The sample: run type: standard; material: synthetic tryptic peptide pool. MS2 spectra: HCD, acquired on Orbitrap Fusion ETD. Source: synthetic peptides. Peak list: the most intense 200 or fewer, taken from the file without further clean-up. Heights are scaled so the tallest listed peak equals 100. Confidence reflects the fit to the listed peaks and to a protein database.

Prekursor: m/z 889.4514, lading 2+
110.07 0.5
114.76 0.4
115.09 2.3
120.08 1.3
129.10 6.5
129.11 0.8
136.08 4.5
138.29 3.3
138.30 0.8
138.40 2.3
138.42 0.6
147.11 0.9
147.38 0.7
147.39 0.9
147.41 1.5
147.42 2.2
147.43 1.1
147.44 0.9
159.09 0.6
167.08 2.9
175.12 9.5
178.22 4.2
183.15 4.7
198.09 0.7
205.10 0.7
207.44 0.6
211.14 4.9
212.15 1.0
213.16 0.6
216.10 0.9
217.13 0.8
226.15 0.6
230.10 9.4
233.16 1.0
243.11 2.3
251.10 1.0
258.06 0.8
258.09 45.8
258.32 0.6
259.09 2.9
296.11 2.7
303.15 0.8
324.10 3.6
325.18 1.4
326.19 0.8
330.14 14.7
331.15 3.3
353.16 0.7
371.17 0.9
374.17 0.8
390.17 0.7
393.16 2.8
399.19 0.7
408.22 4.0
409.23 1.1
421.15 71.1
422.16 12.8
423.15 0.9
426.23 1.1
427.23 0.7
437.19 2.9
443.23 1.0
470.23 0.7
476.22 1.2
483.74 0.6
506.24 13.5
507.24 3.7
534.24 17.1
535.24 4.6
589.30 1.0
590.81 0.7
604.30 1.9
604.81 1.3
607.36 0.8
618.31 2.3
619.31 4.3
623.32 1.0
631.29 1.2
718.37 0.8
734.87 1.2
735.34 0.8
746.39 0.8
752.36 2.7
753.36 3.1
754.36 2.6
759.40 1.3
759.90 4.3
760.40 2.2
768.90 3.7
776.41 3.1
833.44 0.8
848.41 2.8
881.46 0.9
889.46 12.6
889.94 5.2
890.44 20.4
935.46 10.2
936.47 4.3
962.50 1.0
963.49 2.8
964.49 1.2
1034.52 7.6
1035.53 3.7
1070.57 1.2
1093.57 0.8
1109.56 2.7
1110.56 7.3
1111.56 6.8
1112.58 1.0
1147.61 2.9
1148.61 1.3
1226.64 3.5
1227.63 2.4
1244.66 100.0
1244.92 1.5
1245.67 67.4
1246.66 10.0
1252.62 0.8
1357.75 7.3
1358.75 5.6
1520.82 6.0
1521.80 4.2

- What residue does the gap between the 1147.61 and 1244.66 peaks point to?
  The gap is 97.05, which matches proline (P), residue mass 97.05.

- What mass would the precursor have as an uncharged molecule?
  Multiplying (m/z − 1.00728) by 2 gives a neutral mass of 1776.888 Da.

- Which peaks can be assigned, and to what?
  175.12 (y1 +R), 476.22 (y3 +WD), 935.46 (y8), 1034.52 (y9 +V), 1147.61 (y10 +I), 1244.66 (y11 +P), 1357.75 (y12 +I), 1520.82 (y13 +Y), 258.09 (b2 +PC[Carbamidomethyl]), 421.15 (b3 +Y), 534.24 (b4 +I), 631.29 (b5 +P), 1226.64 (y11-H2O), 230.10 (a2), 393.16 (a3), 506.24 (a4), 889.46 (prec²⁺), 183.15 (internal IP-CO), 211.14 (internal IP), 213.16 (internal IV), 296.11 (internal C[Carbamidomethyl]Y-CO), 324.10 (internal C[Carbamidomethyl]Y), 437.19 (internal C[Carbamidomethyl]YI), 129.11 (imm(R)), 136.08 (imm(Y)), 159.09 (imm(W)), 212.15 (internal IP+i), 259.09 (b2+i), 422.16 (b3+i), 507.24 (a4+i), 535.24 (b4+i), 936.47 (y8+i), 1035.53 (y9+i), 1148.61 (y10+i), 1227.63 (y11-H2O+i), 1245.67 (y11+i), 1246.66 (y11+2i), 1358.75 (y12+i), 1521.80 (y13+i)

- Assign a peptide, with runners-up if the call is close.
  PC[Carbamidomethyl]YIPIVSSATLWDR (0.99)

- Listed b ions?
  b2, b3, b4 and b5.

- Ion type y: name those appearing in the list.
  y1, y3, y8, y9, y10, y11, y12 and y13.

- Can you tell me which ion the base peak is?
  The signal at m/z 1244.66 is annotated y11: the last 11 residues (PIVSSATLWDR), charge 1+.

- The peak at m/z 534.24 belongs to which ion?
  The signal at m/z 534.24 corresponds to b4, namely the first 4 residues (PCYI), charge 1+.